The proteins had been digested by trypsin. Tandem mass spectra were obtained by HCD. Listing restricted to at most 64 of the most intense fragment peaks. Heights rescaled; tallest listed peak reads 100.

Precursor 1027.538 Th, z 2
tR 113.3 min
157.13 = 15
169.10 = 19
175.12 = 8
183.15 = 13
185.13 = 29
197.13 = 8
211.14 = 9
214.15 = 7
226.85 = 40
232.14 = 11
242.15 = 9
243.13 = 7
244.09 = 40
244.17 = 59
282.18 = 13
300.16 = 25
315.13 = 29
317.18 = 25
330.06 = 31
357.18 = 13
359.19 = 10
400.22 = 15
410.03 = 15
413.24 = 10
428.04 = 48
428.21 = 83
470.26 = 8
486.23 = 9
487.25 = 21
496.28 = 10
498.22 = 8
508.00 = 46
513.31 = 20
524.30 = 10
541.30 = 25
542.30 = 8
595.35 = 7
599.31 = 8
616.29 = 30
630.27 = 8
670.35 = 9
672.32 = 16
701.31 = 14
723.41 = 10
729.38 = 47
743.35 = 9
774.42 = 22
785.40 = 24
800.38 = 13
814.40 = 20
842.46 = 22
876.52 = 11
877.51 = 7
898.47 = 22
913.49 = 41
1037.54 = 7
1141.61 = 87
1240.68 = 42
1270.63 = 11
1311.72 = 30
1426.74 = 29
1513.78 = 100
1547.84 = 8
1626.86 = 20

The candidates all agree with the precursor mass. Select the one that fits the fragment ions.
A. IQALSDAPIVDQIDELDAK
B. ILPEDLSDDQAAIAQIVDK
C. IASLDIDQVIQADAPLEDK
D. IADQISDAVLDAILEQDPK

Best fit: D
The b and y ions that match come to 3 for A, 0 for B, 1 for C and 18 for D.

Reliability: 99%
Identified fragments: y2 244.17, y3 359.19, y4 487.25, y5 616.29, y6 729.38, y7 842.46, y10 1141.61, y11 1240.68, y12 1311.72, y13 1426.74, y14 1513.78, y15 1626.86, b2 185.13, b3 300.16, b4 428.21, b5 541.30, b7 743.35, b8 814.40, a2 157.13, a4 400.22, a5 513.31, internal-QI-CO 214.15, internal-QI 242.15, internal-LE 243.13, internal-DQ 244.09, internal-ADQ 315.13, internal-DQI 357.18, internal-LDAI 413.24